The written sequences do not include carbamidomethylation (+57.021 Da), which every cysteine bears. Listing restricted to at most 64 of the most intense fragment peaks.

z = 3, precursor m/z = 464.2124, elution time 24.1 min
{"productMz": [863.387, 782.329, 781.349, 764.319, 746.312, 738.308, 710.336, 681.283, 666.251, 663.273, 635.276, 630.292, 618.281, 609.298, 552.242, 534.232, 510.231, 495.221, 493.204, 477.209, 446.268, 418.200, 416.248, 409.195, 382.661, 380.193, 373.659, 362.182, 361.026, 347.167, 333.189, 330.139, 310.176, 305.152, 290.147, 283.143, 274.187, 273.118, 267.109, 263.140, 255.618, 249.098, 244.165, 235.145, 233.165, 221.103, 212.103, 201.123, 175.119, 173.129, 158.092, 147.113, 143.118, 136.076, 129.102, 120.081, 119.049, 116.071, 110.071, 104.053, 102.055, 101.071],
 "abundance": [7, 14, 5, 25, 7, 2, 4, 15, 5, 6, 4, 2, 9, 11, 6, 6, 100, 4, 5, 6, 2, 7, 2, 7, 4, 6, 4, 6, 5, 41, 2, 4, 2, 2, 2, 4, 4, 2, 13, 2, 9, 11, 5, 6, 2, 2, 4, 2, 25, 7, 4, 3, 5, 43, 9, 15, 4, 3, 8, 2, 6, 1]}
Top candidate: EHLDGETVYGDR
Posterior probability: 99%
Modifications: none; Chemical formula: C58H87N17O23; Monoisotopic mass: 1389.6161 Da; Backbone bonds with an ion: 10 of 11; From protein: NADH:ubiquinone reductase (non-electrogenic) (BN1205_039320, A0A0F7UUH3)
Assigned peaks: 175.119: y1, 290.147: y2, 347.167: y3, 510.231: y4, 255.618: y4²⁺, 609.298: y5, 305.152: y5²⁺, 267.109: b2, 380.193: b3, 495.221: b4, 552.242: b5, 681.283: b6, 782.329: b7, 158.092: y1-NH3, 273.118: y2-NH3, 330.139: y3-NH3, 493.204: y4-NH3, 249.098: b2-H2O, 362.182: b3-H2O, 477.209: b4-H2O, 534.232: b5-H2O, 663.273: b6-H2O, 764.319: b7-H2O, 382.661: b7-H2O²⁺, 863.387: b8-H2O, 102.055: a1, 173.129: TV-CO internal, 201.123: TV internal, 235.145: VY-CO internal, 263.140: VY internal, 110.071: H immonium, 136.076: Y immonium

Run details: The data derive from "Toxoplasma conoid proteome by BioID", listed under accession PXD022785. Sample origin: Toxoplasma gondii RH. Digestion of the proteins employed trypsin. For these measurements the instrument was Q Exactive.